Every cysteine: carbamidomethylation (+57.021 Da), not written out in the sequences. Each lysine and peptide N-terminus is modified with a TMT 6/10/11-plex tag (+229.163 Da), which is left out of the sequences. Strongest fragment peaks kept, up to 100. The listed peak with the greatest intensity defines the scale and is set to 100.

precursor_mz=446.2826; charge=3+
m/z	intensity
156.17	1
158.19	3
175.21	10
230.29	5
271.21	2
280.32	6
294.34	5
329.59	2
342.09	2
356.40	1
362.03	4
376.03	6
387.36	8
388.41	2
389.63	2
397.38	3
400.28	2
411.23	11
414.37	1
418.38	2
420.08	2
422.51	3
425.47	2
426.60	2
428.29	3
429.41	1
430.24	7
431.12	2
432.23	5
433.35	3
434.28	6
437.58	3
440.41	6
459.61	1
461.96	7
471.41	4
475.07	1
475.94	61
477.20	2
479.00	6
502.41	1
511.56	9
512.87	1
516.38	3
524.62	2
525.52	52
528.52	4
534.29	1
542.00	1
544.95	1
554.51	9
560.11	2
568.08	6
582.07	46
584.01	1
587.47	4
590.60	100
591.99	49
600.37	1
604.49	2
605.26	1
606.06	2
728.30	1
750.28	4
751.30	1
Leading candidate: KYAEVLR [very high]
Mods: only the fixed ones
Calculated monoisotopic mass: 1335.8280 Da
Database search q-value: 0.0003
Order taken from the database: K1-A3
Assignments: 175.21 is y1; 387.36 is y3; 388.41 is y3+i; 411.23 is b3^2; 475.94 is b4^2; 525.52 is b5^2; 582.07 is b6^2

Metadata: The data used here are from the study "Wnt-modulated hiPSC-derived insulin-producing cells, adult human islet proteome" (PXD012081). Sample species: Homo sapiens. The digestion used trypsin. Spectra were acquired by CID fragmentation; the instrument was Orbitrap Fusion. The fragment scans are low resolution (about ±0.5 m/z).